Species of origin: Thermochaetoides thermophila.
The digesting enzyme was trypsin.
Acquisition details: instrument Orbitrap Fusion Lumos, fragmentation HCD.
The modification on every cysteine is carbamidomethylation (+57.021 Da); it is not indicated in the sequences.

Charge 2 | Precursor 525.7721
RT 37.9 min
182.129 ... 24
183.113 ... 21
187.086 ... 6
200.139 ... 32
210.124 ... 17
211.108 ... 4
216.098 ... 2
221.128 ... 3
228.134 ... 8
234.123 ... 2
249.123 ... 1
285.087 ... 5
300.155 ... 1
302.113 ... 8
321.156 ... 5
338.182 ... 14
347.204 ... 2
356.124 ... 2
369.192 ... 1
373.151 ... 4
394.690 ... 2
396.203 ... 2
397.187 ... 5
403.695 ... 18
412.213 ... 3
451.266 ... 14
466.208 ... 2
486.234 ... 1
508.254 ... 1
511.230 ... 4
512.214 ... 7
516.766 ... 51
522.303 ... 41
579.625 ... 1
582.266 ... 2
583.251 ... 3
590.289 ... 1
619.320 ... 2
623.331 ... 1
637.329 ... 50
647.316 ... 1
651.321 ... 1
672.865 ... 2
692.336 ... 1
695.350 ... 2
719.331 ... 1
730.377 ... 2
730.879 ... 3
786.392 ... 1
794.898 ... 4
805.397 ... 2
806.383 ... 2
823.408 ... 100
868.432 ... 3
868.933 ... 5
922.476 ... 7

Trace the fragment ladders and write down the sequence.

Precursor record: m/z 525.7721 | charge 2+ | neutral mass 1049.530 Da.

y ions, from the C-terminus, starting at water plus a proton (19.018):
y2 338.182: +319.164 = a gap consistent with R + Y
y3 451.266: +113.084 = L/I
y4 522.303: +71.037 = A
y5 637.329: +115.026 = D
y6 823.408: +186.079 = W
y7 922.476: +99.068 = V
Subtracting the last y ion from MH+: 128.06 = Q

Sequence with mass gaps: QVWDAL[319.164 Da]. L stands for leucine or isoleucine, which have the same mass.

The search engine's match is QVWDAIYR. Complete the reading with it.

The gap of 319.164 is YR, calculated 319.164.
Peptide mass: 1049.529 Da (calculated).

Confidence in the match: 99%
Assigned peaks: y6 at 823.408, p-H2O^2+ at 516.766, y5 at 637.329, y4 at 522.303, a2 at 200.139, y6-NH3^2+ at 403.695, b2-H2O at 210.124, y2 at 338.182, y3 at 451.266, b2 at 228.134, int WD at 302.113, b4-NH3 at 512.214, y7 at 922.476, b3-NH3 at 397.187, y2-NH3 at 321.156, int WDA at 373.151, b4-H2O at 511.230, b2-NH3 at 211.108, b5-NH3 at 583.251, y6^2+ at 412.213, b5-H2O at 582.266, y6-NH3 at 806.383, b3-H2O at 396.203, y6-H2O at 805.397, y5-H2O at 619.320, b6-H2O at 695.350, int DAI at 300.155, int WDAI at 486.234